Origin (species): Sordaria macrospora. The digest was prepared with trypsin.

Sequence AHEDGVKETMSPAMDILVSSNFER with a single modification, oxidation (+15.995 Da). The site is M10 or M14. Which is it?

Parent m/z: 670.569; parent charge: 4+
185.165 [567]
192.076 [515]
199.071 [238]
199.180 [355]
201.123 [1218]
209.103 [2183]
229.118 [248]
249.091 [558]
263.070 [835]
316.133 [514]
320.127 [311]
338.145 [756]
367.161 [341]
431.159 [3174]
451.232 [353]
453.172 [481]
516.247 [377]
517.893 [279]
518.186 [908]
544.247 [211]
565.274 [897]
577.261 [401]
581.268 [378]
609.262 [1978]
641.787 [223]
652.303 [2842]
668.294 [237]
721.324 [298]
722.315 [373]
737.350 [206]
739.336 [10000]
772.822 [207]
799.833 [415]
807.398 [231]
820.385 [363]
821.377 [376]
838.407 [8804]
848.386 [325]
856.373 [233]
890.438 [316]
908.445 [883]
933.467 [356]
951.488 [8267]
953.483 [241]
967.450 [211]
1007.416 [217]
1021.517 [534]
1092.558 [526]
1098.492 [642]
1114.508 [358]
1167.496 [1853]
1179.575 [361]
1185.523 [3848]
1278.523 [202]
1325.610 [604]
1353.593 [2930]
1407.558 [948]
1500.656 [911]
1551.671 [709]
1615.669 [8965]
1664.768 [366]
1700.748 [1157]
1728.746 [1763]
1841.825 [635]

The modification must be on M14, not on M10, to fit b10 at 1098.492, b11 at 1185.523 and b13 at 1353.593. It is on M14, making the peptide AHEDGVKETMSPAM[Oxidation]DILVSSNFER.

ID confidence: fairly confident
Ion assignments: 739.34 [y6], 1615.67 [b15], 838.41 [y7], 951.49 [y8], 1185.52 [b11], 431.16 [int. PAM[Oxidation]D], 1353.59 [b13], 652.30 [y5], 209.10 [b2], 609.26 [b6], 1167.50 [b11-H2O], 1728.75 [b16], 201.12 [int. DI-CO], 1500.66 [b14], 565.27 [y4], 263.07 [int. M[Oxidation]D], 338.15 [b3], 1551.67 [b15-CH4SO], 1098.49 [b10], 1841.83 [b17], 1325.61 [a13], 316.13 [int. MSP], 453.17 [b4], 799.83 [b15-NH3++], 581.27 [a6], 821.38 [y7-NH3], 722.32 [y6-NH3], 820.39 [y7-H2O], 933.47 [y8-H2O], 451.23 [y3], 848.39 [b8-H2O], 320.13 [int. TMS], 721.32 [y6-H2O], 229.12 [int. DI], 668.29 [b13-H2O++], 856.37 [b16-NH3++], 641.79 [b12++], 967.45 [b9], 737.35 [b7]